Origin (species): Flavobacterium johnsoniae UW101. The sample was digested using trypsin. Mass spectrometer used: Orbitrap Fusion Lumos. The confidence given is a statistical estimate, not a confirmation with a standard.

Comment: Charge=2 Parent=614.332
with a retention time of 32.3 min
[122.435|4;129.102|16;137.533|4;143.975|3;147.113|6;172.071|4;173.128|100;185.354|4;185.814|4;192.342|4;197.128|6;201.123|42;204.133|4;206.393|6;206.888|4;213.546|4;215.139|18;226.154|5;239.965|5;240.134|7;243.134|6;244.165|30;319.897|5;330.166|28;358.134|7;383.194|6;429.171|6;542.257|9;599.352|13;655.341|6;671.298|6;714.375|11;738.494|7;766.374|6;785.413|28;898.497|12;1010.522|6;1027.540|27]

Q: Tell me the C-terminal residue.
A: Lysine, written K.

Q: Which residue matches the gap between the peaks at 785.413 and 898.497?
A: The spacing of 113.084 matches leucine or isoleucine (L/I), whose residue mass is 113.084.

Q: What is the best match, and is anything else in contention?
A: TVEIADGANIPK (firm)

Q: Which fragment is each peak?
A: 129.102: y1-H2O, 147.113: y1, 173.128: a2, 201.123: b2, 215.139: EI-CO internal, 226.154: y2-H2O, 243.134: EI internal, 244.165: y2, 330.166: b3, 358.134: DGAN internal, 599.352: y6, 714.375: y7, 785.413: y8, 898.497: y9, 1010.522: y10-NH3, 1027.540: y10

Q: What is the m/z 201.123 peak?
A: The ion b2 gives the peak at m/z 201.123; it corresponds to the first 2 residues (TV), charge 1+.

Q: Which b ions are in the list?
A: b2 and b3.